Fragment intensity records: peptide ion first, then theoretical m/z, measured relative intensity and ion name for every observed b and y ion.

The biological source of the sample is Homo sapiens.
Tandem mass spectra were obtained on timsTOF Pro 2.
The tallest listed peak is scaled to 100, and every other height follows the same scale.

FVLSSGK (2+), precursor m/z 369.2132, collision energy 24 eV
204.134 ... 3 = y2
247.144 ... 7 = b2
291.166 ... 18 = y3
378.198 ... 44 = y4
491.282 ... 100 = y5
590.351 ... 39 = y6

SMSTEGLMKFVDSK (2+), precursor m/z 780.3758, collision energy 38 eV
306.112 ... 64 = b3
448.240 ... 57 = y4
593.224 ... 17 = b6
595.309 ... 100 = y5
706.308 ... 27 = b7
723.404 ... 53 = y6
854.444 ... 47 = y7
967.528 ... 31 = y8
1024.550 ... 74 = y9
1112.511 ... 8 = b10
1153.592 ... 24 = y10
1254.640 ... 17 = y11
1326.607 ... 31 = b12
1341.672 ... 22 = y12

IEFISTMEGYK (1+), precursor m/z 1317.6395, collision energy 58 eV
367.198 ... 100 = y3
390.202 ... 78 = b3
496.240 ... 45 = y4
627.281 ... 54 = y5
815.360 ... 85 = y7
822.407 ... 16 = b7
928.444 ... 55 = y8
951.449 ... 59 = b8
1075.513 ... 32 = y9
1171.534 ... 39 = b10

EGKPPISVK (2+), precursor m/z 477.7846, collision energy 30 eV
246.181 ... 3 = y2
315.166 ... 5 = b3
333.213 ... 7 = y3
412.219 ... 5 = b4
446.297 ... 4 = y4
509.272 ... 3 = b5
543.350 ... 16 = y5
622.356 ... 9 = b6
640.403 ... 100 = y6
709.388 ... 8 = b7
768.498 ... 8 = y7
808.456 ... 5 = b8
825.519 ... 3 = y8

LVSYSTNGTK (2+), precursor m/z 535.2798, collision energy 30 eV
300.192 ... 12 = b3
305.182 ... 7 = y3
419.225 ... 12 = y4
520.273 ... 12 = y5
550.287 ... 12 = b5
607.305 ... 15 = y6
770.368 ... 32 = y7
822.399 ... 6 = b8
857.400 ... 100 = y8
956.468 ... 7 = y9

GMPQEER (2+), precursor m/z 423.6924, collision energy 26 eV
286.122 ... 26 = b3
304.162 ... 19 = y2
433.204 ... 25 = y3
561.263 ... 50 = y4
658.315 ... 100 = y5

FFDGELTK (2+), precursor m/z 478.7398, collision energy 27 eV
248.160 ... 3 = y2
295.144 ... 8 = b2
361.245 ... 4 = y3
467.193 ... 5 = b4
490.287 ... 7 = y4
547.309 ... 27 = y5
596.235 ... 2 = b5
662.336 ... 100 = y6
709.319 ... 1 = b6
809.404 ... 59 = y7
810.367 ... 2 = b7

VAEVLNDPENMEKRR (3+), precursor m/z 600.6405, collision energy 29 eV
300.155 ... 25 = b3
399.224 ... 36 = b4
459.315 ... 6 = y3
512.308 ... 21 = b5
530.272 ... 100 = y8^2
587.785 ... 21 = y9^2
644.807 ... 52 = y10^2
701.349 ... 48 = y11^2
741.378 ... 16 = b7
750.883 ... 74 = y12^2
815.404 ... 25 = y13^2
833.441 ... 16 = y6
850.923 ... 16 = y14^2
1059.536 ... 14 = y8